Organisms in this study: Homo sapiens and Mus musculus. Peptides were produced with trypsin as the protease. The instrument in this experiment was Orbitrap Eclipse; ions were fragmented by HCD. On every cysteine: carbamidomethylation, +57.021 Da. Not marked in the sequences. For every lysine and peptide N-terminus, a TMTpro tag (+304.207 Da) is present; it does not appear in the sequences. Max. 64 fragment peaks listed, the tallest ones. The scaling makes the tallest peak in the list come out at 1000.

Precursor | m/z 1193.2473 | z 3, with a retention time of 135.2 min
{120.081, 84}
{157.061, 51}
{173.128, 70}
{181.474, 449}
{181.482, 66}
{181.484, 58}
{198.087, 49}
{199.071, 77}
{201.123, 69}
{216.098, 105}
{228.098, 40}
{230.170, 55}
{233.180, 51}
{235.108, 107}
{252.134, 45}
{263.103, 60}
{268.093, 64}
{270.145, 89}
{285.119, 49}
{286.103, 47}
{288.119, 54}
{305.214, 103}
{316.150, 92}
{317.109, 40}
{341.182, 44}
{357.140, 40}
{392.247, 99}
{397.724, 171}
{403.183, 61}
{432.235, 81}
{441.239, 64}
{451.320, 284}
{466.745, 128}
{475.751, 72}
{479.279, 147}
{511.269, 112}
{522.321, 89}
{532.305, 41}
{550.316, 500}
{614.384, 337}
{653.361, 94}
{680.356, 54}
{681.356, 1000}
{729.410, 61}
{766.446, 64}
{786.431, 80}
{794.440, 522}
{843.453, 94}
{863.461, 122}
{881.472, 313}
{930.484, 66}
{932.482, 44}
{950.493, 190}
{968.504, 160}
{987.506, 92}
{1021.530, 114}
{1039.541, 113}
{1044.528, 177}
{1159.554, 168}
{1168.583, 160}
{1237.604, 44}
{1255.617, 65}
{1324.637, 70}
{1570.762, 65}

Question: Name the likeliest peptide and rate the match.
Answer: SSAMLSSAESSLDFSQSSSLLNGGSGGDYK, 0.90

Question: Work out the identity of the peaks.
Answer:
| m/z | ion |
|---|---|
| 451.320 | y1 |
| 614.384 | y2 |
| 729.410 | y3 |
| 786.431 | y4 |
| 843.453 | y5 |
| 930.484 | y6 |
| 987.506 | y7 |
| 1044.528 | y8 |
| 392.247 | b1 |
| 479.279 | b2 |
| 550.316 | b3 |
| 681.356 | b4 |
| 794.440 | b5 |
| 881.472 | b6 |
| 968.504 | b7 |
| 1039.541 | b8 |
| 1168.583 | b9 |
| 1255.617 | b10 |
| 1570.762 | b13 |
| 532.305 | b3-H2O |
| 863.461 | b6-H2O |
| 950.493 | b7-H2O |
| 1021.530 | b8-H2O |
| 1237.604 | b10-H2O |
| 1324.637 | b11-H2O |
| 522.321 | a3 |
| 653.361 | a4 |
| 766.446 | a5 |
| 173.128 | int. LS-CO |
| 198.087 | int. SQ-H2O |
| 201.123 | int. LS |
| 216.098 | int. SQ |
| 235.108 | int. FS |
| 263.103 | int. DF |
| 288.119 | int. SAE |
| 316.150 | int. SLD |
| 317.109 | int. SGGD |
| 403.183 | int. SSLD |
| 120.081 | imm(F) |
| 305.214 | whole tag |

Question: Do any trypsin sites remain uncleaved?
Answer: Missed sites: 0.